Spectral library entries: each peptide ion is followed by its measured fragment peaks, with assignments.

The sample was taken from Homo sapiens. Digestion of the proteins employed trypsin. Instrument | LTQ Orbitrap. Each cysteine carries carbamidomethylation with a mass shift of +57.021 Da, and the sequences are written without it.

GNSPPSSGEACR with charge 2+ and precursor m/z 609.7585
110.050	1	?
127.097	1	?
129.099	5	?
130.100	1	?
147.100	2	?
157.100	2	?
167.068	2	?
172.051	2	?
175.096	3	?
181.100	2	?
185.100	2	?
209.100	2	?
239.098	3	?
241.099	2	?
251.051	2	?
259.100	1	b3
264.144	2	?
285.000	2	?
299.048	3	?
311.143	2	?
323.143	2	?
355.060	9	?
373.080	1	?
406.192	2	y3
432.197	18	?
471.703	1	y9-18^2
480.702	53	y9^2
515.214	1	y10-18^2
535.207	1	?
537.952	1	?
541.251	1	?
546.287	4	?
567.246	1	?
592.248	12	y5
601.258	2	p-17^2
665.770	2	?
679.280	10	y6
699.328	8	?
766.325	24	y7
798.428	3	?
827.350	2	?
845.335	4	y8-18
863.356	100	y8
960.412	23	y9
1047.436	5	y10
Confidence: confident, 99%

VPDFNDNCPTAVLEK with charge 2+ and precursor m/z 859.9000
120.102	7	?
129.097	10	?
136.068	6	?
147.097	6	?
169.138	5	?
175.100	9	?
185.098	4	?
201.104	6	?
213.101	18	?
226.110	7	?
230.106	12	?
242.139	5	?
258.136	11	?
270.115	10	?
276.148	5	?
312.145	12	?
360.150	10	?
369.202	4	?
389.241	21	y3
460.289	5	?
474.199	9	?
482.271	9	?
488.310	17	y4
536.217	21	?
550.213	15	?
559.346	9	y5
571.722	11	?
580.730	5	?
582.275	5	?
607.252	35	?
664.307	8	?
718.350	26	?
720.338	15	?
729.318	8	?
731.367	7	?
743.397	7	?
746.341	21	?
757.438	63	y7
766.375	9	?
789.370	8	?
790.945	15	?
796.391	9	?
810.381	17	y14^2
831.429	15	?
866.471	15	?
872.443	44	?
878.392	15	?
936.439	12	?
985.521	44	?
993.482	20	?
1013.562	18	?
1015.445	10	?
1031.508	16	y9
1049.527	17	?
1056.564	100	?
1067.557	17	?
1120.555	32	?
1146.526	27	y10
1169.641	49	?
1231.510	16	b11
1260.613	17	y11
1275.573	28	?
1297.697	26	?
1426.734	19	?
Confidence: confident, 99%

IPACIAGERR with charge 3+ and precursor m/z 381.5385
86.102	9	?
112.100	1	?
133.050	1	?
141.100	5	int PA-28
166.100	1	?
169.095	4	int PA
175.100	7	?
215.050	1	?
232.065	5	?
238.102	1	?
246.132	4	?
254.150	1	?
272.151	1	?
274.108	2	?
294.651	3	?
301.140	1	?
313.200	2	?
314.199	1	y2-17
329.145	9	?
331.207	6	?
343.850	16	?
345.149	3	?
351.200	8	y6^2
361.198	1	?
363.150	1	?
371.241	1	?
414.204	3	int AGER
421.245	3	?
422.701	3	y7-17^2
431.211	41	y7^2
442.204	2	b4
457.743	3	y8-18^2
466.747	100	y8^2
469.751	2	?
471.743	2	?
500.253	9	y4-17
506.754	7	y9-17^2
515.253	70	y9^2
517.283	5	y4
528.289	6	?
545.299	3	?
571.291	21	y5-17
588.313	13	y5
641.365	3	?
684.373	13	y6-17
687.311	3	?
701.402	7	y6
705.328	5	?
758.354	4	?
776.361	8	?
801.398	2	?
827.402	2	?
844.402	12	y7-17
855.409	4	?
861.428	4	y7
872.422	3	?
873.418	8	?
915.439	11	y8-17
932.459	4	y8
1119.086	1	?
Confidence: confident, 99%

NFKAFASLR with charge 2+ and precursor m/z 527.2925
110.050	5	?
120.100	13	?
129.098	20	?
136.067	7	?
147.098	4	?
175.100	14	?
185.136	4	?
197.146	4	?
199.058	7	?
223.146	15	?
227.055	7	?
234.111	10	?
244.115	4	?
249.135	5	?
255.148	6	?
261.149	6	?
268.200	48	?
276.153	4	?
288.200	4	y2
296.197	35	?
322.201	16	?
332.198	5	?
340.215	28	?
361.199	11	?
374.245	4	?
395.255	13	?
396.744	6	y7^2
423.240	4	?
425.150	5	?
446.273	8	y4
453.301	69	?
460.289	7	?
475.270	10	?
487.344	4	?
490.240	8	?
497.303	12	?
559.307	4	?
564.347	5	?
572.211	9	?
585.346	7	?
589.237	13	?
593.338	47	y5
604.333	8	?
652.299	14	?
653.298	40	?
657.439	8	?
664.370	100	y6
672.274	6	?
697.421	11	?
700.269	21	?
749.462	19	?
766.393	6	b7
776.394	4	?
779.423	5	?
792.465	53	y7
819.351	8	?
847.339	6	?
884.482	8	?
892.481	8	?
985.533	7	?
994.403	5	?
1003.535	4	?
1368.893	5	?
1607.387	5	?
Confidence: confident, 98%